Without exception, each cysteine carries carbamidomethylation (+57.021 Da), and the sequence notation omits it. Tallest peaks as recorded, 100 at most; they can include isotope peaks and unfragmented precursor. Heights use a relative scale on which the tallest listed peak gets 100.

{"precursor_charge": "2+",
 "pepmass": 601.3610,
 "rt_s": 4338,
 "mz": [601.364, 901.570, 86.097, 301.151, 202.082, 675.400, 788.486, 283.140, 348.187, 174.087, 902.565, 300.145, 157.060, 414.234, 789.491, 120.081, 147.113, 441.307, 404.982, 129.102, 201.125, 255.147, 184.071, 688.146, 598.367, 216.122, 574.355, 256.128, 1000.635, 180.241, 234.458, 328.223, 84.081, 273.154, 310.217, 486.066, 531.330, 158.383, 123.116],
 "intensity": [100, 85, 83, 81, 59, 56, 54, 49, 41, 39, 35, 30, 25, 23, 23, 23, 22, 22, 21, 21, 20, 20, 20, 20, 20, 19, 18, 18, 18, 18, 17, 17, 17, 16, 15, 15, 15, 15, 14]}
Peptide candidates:
* NSVLITLLSNK (prob. 0.99)
Modified residues: none
Formula: C53H96N14O17
Calculated mass: 1200.7078 Da
Matched intensity: 75%
Species: Saccharomyces cerevisiae
Residues the ladder does not order: N1-S2, S9-N10
Matched peaks:
  84.081 immonium K-NH3
  86.097 immonium L/I
  129.102 y1-H2O
  147.113 y1
  174.087 a2
  184.071 b2-H2O
  201.125 LS internal
  202.082 b2
  273.154 a3
  283.140 b3-H2O
  301.151 b3
  328.223 LIT internal
  348.187 y3
  414.234 b4
  441.307 LITL internal
  574.355 y5
  601.364 precursor(2+)
  675.400 y6
  788.486 y7
  789.491 y7 isotope
  901.570 y8
  902.565 y8 isotope
  1000.635 y9

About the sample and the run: The sample was sourced from Saccharomyces cerevisiae. TAP pull-down on IgG magnetic beads with benzonase, SDS-PAGE, Exo1-TAP band excised, in-gel trypsin/LysC digestion; nanoLC C18 91 min gradient, Q Exactive HF-X, top20 HCD DDA. Sample details: strain: VBD2070; material: meiotic cells; genotype: ndt80 deletion, Exo1-TAP, inducible CDC5; treatment: CDC5 induction; time: 8 h 15 min in meiosis (1 h 15 min after CDC5 induction); medium: sporulation medium; extract: Exo1-TAP pull-down, excised gel band. Digested with trypsin. Acquisition details: instrument Q Exactive HF-X, fragmentation HCD.